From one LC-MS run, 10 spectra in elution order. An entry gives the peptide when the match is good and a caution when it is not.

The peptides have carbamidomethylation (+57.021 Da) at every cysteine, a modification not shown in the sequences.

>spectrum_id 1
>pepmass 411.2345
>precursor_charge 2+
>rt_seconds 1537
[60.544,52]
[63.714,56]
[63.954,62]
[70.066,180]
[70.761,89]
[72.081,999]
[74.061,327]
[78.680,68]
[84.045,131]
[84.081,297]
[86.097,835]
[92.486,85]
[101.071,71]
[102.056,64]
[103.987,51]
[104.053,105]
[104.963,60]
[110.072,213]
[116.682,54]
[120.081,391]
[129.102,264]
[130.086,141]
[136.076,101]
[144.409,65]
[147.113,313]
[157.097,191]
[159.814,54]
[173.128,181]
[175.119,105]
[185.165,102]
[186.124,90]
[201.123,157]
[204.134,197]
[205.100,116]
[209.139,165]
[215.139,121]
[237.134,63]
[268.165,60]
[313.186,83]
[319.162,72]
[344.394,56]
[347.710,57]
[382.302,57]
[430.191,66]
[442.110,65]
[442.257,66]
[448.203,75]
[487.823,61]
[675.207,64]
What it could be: none found

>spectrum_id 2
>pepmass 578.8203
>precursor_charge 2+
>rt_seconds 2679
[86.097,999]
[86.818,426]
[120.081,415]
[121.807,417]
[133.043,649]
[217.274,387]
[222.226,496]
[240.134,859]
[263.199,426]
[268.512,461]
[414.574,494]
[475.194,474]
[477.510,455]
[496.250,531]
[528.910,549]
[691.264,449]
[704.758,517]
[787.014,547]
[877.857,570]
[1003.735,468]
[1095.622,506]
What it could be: no reliable match

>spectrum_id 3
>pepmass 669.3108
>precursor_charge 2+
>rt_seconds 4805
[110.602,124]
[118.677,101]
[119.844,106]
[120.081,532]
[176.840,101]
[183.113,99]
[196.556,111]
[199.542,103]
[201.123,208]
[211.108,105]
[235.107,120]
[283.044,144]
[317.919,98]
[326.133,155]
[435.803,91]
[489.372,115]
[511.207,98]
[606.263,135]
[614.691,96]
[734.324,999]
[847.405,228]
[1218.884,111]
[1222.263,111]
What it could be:
#1 EVDFIGAAEACR (confidence 0.90)
Chemical formula: C56H88N16O20S
Explained peaks: imm F at 120.081, a2 at 201.123, b2-H2O at 211.108, b3-H2O at 326.133, y5 at 606.263, y7 at 734.324, y8 at 847.405

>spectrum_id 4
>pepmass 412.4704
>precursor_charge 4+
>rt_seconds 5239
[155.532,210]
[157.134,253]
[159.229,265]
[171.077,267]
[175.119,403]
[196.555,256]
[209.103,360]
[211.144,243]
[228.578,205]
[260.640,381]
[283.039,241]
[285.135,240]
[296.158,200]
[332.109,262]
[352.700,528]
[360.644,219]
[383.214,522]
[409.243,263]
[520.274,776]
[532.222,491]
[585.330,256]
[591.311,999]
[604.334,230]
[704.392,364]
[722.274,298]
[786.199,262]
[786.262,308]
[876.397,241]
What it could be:
#1 LSTDDLNALIAHAHR (confidence 0.99)
Chemical formula: C70H115N23O23
Explained peaks: y1 at 175.119, int(AH) at 209.103, y4++ at 260.640, y5++ at 296.158, int(TDD) at 332.109, y6++ at 352.700, y3 at 383.214, y7++ at 409.243, y4 at 520.274, b5 at 532.222, y5 at 591.311, y6 at 704.392

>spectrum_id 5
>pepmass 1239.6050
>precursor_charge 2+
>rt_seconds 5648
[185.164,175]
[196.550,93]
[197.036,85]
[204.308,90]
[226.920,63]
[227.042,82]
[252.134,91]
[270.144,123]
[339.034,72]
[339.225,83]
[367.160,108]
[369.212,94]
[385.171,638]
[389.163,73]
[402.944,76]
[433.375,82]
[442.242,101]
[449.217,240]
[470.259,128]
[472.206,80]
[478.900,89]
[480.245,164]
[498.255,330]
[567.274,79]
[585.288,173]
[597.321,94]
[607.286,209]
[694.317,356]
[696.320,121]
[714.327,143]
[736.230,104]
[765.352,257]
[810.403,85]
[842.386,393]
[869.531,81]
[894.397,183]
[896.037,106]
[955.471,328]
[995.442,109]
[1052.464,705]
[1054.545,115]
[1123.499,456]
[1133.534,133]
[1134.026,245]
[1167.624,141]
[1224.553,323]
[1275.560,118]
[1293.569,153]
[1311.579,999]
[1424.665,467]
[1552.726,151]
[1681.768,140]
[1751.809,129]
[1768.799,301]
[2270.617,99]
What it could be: unidentified

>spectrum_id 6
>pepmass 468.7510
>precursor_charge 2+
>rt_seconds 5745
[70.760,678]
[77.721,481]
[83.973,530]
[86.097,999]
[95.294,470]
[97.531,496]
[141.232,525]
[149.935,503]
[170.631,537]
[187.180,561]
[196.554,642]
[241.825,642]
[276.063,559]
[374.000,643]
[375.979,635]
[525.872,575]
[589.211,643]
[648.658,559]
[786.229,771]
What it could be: none found

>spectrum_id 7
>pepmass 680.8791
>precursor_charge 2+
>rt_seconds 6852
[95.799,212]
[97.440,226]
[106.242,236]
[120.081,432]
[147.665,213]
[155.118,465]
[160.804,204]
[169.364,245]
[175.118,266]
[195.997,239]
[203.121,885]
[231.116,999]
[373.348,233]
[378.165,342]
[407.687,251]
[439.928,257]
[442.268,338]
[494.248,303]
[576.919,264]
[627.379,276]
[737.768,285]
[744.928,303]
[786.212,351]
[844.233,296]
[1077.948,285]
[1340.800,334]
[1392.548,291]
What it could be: unassigned

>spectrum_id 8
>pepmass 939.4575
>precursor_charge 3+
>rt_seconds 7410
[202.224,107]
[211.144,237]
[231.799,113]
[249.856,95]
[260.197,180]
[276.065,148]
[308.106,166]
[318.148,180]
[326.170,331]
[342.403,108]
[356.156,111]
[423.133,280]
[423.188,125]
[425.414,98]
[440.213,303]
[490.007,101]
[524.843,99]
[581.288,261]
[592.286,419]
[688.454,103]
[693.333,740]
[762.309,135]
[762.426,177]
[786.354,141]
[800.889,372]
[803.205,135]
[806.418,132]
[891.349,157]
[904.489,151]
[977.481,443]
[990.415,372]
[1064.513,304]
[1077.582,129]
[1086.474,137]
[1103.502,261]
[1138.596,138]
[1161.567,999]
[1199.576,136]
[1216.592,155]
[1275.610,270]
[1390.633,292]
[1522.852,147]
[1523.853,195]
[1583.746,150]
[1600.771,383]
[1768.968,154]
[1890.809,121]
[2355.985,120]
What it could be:
#1 M[+15.9949]GLSNQDEVLLPLDNPSGNITGTVCR (confidence 0.99)
Chemical formula: C116H194N34O43S2
Explained peaks: int(LP) at 211.144, b3 at 318.148, int(PLD) at 326.170, int(NPSG) at 356.156, int(PLDN) at 440.213, y11++ at 581.288, y5 at 592.286, y6 at 693.333, b7 at 762.309, y15++ at 800.889, y7 at 806.418, b8 at 891.349, y9 at 977.481, b9 at 990.415, y10 at 1064.513, b10-NH3 at 1086.474, b10 at 1103.502, y11 at 1161.567, b11 at 1216.592, y12 at 1275.610, y13 at 1390.633, y15-NH3 at 1583.746, y15 at 1600.771

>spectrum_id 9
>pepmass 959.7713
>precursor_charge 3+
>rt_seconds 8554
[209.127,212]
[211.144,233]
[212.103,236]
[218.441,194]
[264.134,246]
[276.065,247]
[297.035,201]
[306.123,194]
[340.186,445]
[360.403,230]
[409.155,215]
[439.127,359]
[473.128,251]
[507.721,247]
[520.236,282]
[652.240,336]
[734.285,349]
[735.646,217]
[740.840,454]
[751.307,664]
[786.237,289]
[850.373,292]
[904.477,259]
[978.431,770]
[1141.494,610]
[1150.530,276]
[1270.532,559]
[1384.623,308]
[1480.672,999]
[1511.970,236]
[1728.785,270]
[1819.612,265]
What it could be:
#1 CDYVNVPTTVFTPLEYGACGLSEER (confidence 0.90)
Chemical formula: C125H189N31O43S2
Explained peaks: int(PL) at 211.144, b2 at 276.065, int(PLE) at 340.186, b3 at 439.127, y4 at 520.236, b5 at 652.240, b6-NH3 at 734.285, y13++ at 740.840, b6 at 751.307, y7 at 850.373, y9 at 978.431, y10 at 1141.494, y11 at 1270.532, y13 at 1480.672, y15 at 1728.785

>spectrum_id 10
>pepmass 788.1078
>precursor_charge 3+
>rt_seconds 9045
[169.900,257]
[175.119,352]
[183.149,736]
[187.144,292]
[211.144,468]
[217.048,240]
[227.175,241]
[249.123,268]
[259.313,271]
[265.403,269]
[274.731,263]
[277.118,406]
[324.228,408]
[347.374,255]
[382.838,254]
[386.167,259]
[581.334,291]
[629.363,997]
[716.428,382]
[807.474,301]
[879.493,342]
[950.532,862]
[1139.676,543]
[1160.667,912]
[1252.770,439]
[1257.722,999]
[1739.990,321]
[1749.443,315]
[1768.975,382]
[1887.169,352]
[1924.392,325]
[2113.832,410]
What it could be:
#1 FETLIVGLMTPPLAYDVTLLR (confidence 0.90)
Chemical formula: C111H180N24O30S
Explained peaks: y1 at 175.119, int(PL-CO) at 183.149, int(PL) at 211.144, int(LI) at 227.175, a2 at 249.123, b2 at 277.118, y11++ at 629.363, y6 at 716.428, y7 at 879.493, y8 at 950.532, y10 at 1160.667, y11 at 1257.722

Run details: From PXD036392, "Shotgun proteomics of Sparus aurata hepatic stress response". Derived from Sparus aurata. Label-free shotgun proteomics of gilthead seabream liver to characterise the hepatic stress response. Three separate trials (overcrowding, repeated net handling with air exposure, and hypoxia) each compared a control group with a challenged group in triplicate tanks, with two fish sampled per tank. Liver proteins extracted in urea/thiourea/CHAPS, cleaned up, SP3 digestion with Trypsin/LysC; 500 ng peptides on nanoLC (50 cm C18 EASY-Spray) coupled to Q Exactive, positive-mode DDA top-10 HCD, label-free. Recorded for this sample: material: liver; trial: net handling; time: 45 days. Digestion enzyme: trypsin. Instrument of acquisition: Q Exactive.